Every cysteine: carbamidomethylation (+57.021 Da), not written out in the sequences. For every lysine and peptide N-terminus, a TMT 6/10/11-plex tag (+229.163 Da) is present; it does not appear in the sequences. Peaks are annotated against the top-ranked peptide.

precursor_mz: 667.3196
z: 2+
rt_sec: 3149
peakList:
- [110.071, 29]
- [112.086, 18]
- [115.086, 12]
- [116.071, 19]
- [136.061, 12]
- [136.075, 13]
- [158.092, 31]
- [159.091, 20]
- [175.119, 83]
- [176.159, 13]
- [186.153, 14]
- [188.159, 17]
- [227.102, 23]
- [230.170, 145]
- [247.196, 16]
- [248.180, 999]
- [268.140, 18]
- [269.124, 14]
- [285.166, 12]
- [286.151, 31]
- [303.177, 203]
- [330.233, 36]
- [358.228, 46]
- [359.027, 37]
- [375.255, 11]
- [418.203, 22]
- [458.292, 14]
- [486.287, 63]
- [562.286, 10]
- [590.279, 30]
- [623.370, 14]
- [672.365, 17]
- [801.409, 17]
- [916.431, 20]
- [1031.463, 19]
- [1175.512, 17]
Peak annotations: 175.119 (y1) | 303.177 (y2) | 418.203 (y3) | 358.228 (b1) | 486.287 (b2) | 672.365 (b3) | 801.409 (b4) | 916.431 (b5) | 1031.463 (b6) | 158.092 (y1-17) | 285.166 (y2-18) | 286.151 (y2-17) | 330.233 (a1) | 458.292 (a2) | 112.086 (imm R-17) | 159.091 (imm W) | 230.170 (cleaved tag)
Best hit: QQWEDDQR (confidence 0.99)
Precursor mass error: -1.1 ppm
Intensity explained: 38%
Protein match: Pre-mRNA-splicing factor ATP-dependent RNA helicase PRP16 (DHX38, Q92620)
Residues: 313-320
Taxon: Homo sapiens
Residues the ladder does not order: none

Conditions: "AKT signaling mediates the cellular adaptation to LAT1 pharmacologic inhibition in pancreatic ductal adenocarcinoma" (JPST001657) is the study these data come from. The sample was obtained from Homo sapiens. Conditions of this sample: strain: MIA PaCa-2; material: cells. Digestion: trypsin. MS used: Q Exactive.